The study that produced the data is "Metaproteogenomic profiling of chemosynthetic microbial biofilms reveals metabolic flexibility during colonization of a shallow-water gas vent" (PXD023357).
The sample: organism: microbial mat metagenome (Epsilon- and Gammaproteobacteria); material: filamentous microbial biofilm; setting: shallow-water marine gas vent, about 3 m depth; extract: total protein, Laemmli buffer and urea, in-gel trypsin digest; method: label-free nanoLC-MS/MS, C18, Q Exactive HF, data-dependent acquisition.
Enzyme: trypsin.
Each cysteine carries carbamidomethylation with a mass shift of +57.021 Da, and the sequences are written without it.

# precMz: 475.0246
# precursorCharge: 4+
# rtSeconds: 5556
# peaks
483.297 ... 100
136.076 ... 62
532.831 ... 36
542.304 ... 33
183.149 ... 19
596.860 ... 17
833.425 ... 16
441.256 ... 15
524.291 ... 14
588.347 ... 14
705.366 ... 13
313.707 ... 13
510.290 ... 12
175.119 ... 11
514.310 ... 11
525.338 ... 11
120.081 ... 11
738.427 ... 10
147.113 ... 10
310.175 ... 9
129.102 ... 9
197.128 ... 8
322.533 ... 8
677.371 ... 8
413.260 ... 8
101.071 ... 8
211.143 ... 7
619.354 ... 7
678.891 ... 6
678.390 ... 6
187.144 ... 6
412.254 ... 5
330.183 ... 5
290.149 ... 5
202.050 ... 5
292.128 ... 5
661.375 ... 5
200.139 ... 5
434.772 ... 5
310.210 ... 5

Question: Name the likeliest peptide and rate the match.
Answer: RVGGATYQVPIEVRPVR
Chance of being right: 99%

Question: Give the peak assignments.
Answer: 101.071 -> Q immonium, 120.081 -> b2-NH3++, 136.076 -> Y immonium, 175.119 -> y1, 183.149 -> PI-CO internal, 197.128 -> VP internal, 211.143 -> PI internal, 292.128 -> YQ internal, 310.210 -> VPI internal, 313.707 -> y5++, 322.533 -> y8+++, 413.260 -> a5, 434.772 -> y7++, 441.256 -> b5, 483.297 -> y8++, 514.310 -> a6, 524.291 -> b6-H2O, 532.831 -> y9++, 542.304 -> b6, 588.347 -> y10-NH3++, 596.860 -> y10++, 677.371 -> a7, 678.390 -> y11++, 678.891 -> y11++ isotope, 705.366 -> b7, 738.427 -> y6-NH3, 833.425 -> b8